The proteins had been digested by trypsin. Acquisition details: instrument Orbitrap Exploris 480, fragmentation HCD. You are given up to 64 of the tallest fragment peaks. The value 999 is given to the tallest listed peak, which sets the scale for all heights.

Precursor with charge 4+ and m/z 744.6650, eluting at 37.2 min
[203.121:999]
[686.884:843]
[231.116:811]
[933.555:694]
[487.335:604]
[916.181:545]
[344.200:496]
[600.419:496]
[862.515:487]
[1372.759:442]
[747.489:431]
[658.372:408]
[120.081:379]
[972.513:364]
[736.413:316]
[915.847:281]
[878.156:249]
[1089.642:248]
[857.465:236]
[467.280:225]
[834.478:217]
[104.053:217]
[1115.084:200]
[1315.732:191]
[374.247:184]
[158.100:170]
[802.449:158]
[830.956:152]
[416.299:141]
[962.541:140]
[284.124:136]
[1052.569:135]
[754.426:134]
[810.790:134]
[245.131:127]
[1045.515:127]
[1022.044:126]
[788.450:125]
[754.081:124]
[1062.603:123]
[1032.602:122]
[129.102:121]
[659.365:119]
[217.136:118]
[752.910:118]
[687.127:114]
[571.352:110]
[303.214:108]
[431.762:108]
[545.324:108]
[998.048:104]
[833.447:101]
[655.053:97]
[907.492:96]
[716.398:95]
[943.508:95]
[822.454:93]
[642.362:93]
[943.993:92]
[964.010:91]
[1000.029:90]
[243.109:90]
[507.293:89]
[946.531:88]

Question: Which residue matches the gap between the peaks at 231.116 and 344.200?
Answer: The gap amounts to 113.084; the matching residue is leucine or isoleucine (L/I) at residue mass 113.084.

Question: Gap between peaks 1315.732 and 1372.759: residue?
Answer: The peaks are 57.027 apart, matching glycine (G) with residue mass 57.021.

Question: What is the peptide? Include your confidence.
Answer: MVLMAGLHKAPLNQVGPEGVADFLAIRK 99%

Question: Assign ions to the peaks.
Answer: 303.214 -> y2, 416.299 -> y3, 487.335 -> y4, 600.419 -> y5, 747.489 -> y6, 374.247 -> y6^2, 862.515 -> y7, 431.762 -> y7^2, 933.555 -> y8, 467.280 -> y8^2, 1089.642 -> y10, 545.324 -> y10^2, 1315.732 -> y12, 658.372 -> y12^2, 1372.759 -> y13, 686.884 -> y13^2, 736.413 -> y14^2, 857.465 -> y16^2, 962.541 -> y18^2, 998.048 -> y19^2, 754.081 -> y21^3, 810.790 -> y23^3, 834.478 -> y24^3, 878.156 -> y25^3, 915.847 -> y26^3, 231.116 -> b2, 344.200 -> b3, 1052.569 -> b10, 752.910 -> b14^2, 802.449 -> b15^2, 830.956 -> b16^2, 943.993 -> b18^2, 972.513 -> b19^2, 1022.044 -> b20^2, 1115.084 -> b22^2, 129.102 -> y1-H2O, 964.010 -> b19-NH3^2, 203.121 -> a2, 217.136 -> internal-LM-CO, 243.109 -> internal-NQ, 245.131 -> internal-LM, 284.124 -> internal-GPE, 104.053 -> immonium M, 120.081 -> immonium F, 916.181 -> y26^3 13C

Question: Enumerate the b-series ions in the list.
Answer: b2, b3, b10, b14, b15, b16, b18, b19, b20 and b22.